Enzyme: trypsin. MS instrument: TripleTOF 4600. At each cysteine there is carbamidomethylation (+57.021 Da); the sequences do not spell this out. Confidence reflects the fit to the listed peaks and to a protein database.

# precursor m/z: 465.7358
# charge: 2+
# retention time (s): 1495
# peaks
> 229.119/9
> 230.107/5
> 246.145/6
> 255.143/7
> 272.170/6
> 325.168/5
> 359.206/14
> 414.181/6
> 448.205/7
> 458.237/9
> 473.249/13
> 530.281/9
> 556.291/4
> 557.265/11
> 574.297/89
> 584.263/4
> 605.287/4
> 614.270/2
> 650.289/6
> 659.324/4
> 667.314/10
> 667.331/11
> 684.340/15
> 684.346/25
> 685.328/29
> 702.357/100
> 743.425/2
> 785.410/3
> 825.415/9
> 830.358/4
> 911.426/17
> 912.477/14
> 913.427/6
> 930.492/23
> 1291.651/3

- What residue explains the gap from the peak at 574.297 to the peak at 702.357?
  Subtraction gives 128.060, which matches the residue mass of glutamine (Q) (128.059).

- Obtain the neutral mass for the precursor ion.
  From (m/z − 1.00728) × 2 we get 929.457 Da.

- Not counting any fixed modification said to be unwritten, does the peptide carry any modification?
  No, nothing to report.

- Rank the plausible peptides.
  DLQTNSPR (confidence 0.99)

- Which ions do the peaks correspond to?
  229.119 [b2], 255.143 [y2-17], 272.170 [y2], 359.206 [y3], 473.249 [y4], 556.291 [y5-18], 557.265 [y5-17], 574.297 [y5], 684.340 [y6-18], 685.328 [y6-17], 702.357 [y6]

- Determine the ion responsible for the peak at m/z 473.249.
  Assignment for m/z 473.249: y4, i.e. the last 4 residues (NSPR), charge 1+.

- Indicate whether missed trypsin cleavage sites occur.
  Missed sites: 0.